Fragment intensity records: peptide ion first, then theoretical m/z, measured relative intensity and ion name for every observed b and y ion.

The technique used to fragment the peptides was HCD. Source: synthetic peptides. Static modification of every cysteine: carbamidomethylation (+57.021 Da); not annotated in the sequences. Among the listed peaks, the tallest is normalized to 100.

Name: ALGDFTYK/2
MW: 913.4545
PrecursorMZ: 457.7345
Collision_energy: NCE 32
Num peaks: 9
147.113 10 y1
185.128 19 b2
242.150 1 b3
310.176 30 y2
411.224 15 y3
558.292 22 y4
673.319 7 y5
730.341 100 y6
843.425 9 y7

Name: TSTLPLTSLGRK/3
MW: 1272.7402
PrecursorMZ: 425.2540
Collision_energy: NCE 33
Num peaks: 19
147.113 2 y1
189.087 22 b2
237.163 2 y4++
280.679 5 y5++
290.135 3 b3
331.203 5 y6++
360.235 18 y3
387.745 6 y7++
403.219 4 b4
436.272 100 y8++
473.319 15 y4
492.814 10 y9++
500.271 3 b5
543.338 3 y10++
560.352 41 y5
586.854 2 y11++
661.399 86 y6
774.483 26 y7
871.536 61 y8

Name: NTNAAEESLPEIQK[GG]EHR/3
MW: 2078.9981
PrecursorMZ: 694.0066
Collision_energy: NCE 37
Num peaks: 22
175.119 12 y1
216.098 30 b2
312.178 16 y2
401.178 7 b4
441.220 8 y3
462.754 5 y6++
527.275 2 y7++
575.802 43 y8++
632.344 2 y9++
675.860 1 y10++
683.358 16 y4
740.381 1 y11++
811.417 22 y5
840.421 2 y13++
924.501 20 y6
1053.544 10 y7
1150.596 100 y8
1263.680 6 y9
1350.712 7 y10
1479.755 3 y11
1608.798 1 y12
1679.835 1 y13